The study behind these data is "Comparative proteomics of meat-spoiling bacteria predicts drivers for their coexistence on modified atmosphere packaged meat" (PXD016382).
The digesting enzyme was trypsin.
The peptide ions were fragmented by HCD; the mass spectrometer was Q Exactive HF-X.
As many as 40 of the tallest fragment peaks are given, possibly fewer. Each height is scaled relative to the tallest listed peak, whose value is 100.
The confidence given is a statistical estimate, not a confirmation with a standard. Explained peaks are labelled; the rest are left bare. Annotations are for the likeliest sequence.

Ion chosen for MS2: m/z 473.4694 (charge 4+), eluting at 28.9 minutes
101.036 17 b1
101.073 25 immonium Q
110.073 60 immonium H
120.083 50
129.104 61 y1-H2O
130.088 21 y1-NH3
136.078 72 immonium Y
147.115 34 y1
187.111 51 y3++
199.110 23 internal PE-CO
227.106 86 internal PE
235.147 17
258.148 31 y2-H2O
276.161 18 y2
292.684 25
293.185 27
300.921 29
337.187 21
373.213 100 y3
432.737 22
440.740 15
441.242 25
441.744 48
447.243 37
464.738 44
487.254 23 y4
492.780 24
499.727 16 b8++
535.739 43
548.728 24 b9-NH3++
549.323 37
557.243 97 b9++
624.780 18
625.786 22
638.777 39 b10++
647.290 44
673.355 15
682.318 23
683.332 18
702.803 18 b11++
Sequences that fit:
1. (carb)-GNVC(cam)HHHLDYQNPEK (0.85)
Modifications: carbamylation on the N-terminus and carbamidomethylation on C4
Molecular formula: C79H115N27O26S
Precursor error: +13.6 ppm
Backbone bonds with an ion: 8 of 14
Residues whose order the peaks leave open: N2-L8